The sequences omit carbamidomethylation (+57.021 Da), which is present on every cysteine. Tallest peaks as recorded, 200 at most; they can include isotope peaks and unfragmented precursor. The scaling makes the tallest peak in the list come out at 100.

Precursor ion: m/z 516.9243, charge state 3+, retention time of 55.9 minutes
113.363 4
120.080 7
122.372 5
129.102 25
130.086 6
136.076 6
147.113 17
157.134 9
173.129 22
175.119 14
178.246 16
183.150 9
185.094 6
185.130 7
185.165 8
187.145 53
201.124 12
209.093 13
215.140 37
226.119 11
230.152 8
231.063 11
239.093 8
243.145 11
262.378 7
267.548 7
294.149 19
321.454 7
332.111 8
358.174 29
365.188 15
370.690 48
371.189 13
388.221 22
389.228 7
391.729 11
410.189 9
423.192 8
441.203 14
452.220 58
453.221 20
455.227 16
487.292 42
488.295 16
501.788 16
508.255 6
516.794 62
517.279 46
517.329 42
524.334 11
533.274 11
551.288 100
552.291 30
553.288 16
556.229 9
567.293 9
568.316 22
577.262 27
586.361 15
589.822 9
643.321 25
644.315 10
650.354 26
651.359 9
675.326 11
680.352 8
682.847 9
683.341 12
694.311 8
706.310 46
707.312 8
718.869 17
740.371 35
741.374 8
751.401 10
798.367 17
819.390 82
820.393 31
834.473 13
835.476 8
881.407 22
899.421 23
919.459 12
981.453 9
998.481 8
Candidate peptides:
- NKDPLN(deam)DTVVSAM(ox)K (0.99)
PTMs: deamidation on N6 and oxidation on M13
Elemental formula: C64H109N17O25S
Calculated mass: 1547.7501 Da
Explained intensity: 41%
Bonds covered: 12 of 13
Protein: Myosin-4 (unc-54, P02566)
Species: Caenorhabditis elegans
Observed mass: 1547.751 Da
Ion assignments: 129.102 = y1-H2O; 130.086 = y1-NH3; 147.113 = y1; 226.119 = b2-NH3; 230.152 = y2-CH4SO; 243.145 = b2; 294.149 = y2; 332.111 = int(N(deam)DT); 358.174 = b3; 365.188 = y3; 388.221 = y4-CH4SO; 389.228 = y4-CH4SO+i; 441.203 = b8-H2O^2; 452.220 = y4; 453.221 = y4+i; 455.227 = b4; 487.292 = y5-CH4SO; 488.295 = y5-CH4SO+i; 533.274 = y5-H2O; 551.288 = y5; 552.291 = y5+i; 568.316 = b5; 586.361 = y6-CH4SO; 650.354 = y6; 651.359 = y6+i; 683.341 = b6; 751.401 = y7; 798.367 = b7; 881.407 = b8-H2O; 899.421 = b8; 981.453 = y9; 998.481 = b9

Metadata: Sample species: Caenorhabditis elegans. Sample details: material: whole body; genotype: wild type; treatment: Escherichia coli OP50 (control); time: 12 h post L4 (young adult); medium: peptone-free medium plates. Proteins were cut into peptides with trypsin. Acquisition details: instrument Orbitrap Fusion Lumos, fragmentation HCD.